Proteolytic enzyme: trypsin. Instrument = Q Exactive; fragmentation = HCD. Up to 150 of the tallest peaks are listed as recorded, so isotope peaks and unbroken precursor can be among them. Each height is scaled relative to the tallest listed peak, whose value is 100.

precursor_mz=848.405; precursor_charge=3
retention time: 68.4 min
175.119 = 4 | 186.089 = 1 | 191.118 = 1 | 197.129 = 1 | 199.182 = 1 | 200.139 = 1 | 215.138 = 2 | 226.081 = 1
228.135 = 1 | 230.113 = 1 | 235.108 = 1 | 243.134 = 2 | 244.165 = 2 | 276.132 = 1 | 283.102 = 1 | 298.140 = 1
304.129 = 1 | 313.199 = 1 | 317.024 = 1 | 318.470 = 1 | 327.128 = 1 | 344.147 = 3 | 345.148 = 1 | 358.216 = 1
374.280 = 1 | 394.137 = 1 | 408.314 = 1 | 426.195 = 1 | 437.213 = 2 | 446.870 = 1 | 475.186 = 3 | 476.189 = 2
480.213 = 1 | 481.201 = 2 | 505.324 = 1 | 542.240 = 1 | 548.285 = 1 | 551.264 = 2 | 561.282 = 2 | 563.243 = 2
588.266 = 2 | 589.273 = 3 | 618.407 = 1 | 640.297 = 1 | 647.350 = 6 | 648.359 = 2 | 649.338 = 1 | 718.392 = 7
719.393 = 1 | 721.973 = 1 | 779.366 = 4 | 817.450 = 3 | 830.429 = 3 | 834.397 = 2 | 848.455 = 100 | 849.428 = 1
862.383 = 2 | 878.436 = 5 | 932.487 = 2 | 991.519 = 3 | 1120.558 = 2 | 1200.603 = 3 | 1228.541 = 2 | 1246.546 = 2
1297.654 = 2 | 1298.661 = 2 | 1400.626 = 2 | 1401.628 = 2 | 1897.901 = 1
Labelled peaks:
ion	m/z
y1 +R	175.119
y3 +FD	437.213
y5 +PL	647.350
y6 +A	718.392
y7 +V	817.450
y8 +D	932.487
y11 +GPN	1200.603
y12 +P	1297.654
y12++	649.338
b8	862.383
b12	1246.546
b14 +PG	1400.626
b12-H2O	1228.541
internal-PEA	298.140
internal-PND	327.128
internal-PNDV	426.195
internal-PGPND	481.201
y5 isotope	648.359
y6 isotope	719.393
y12 isotope	1298.661
b14 isotope	1401.628
Best hit: SAFSFQGHPEASPGPNDVAPLFDR
Probability: 0.90
Other possibilities: nothing close
Mods: none; Matched intensity: 22%; Bond coverage: 10 of 23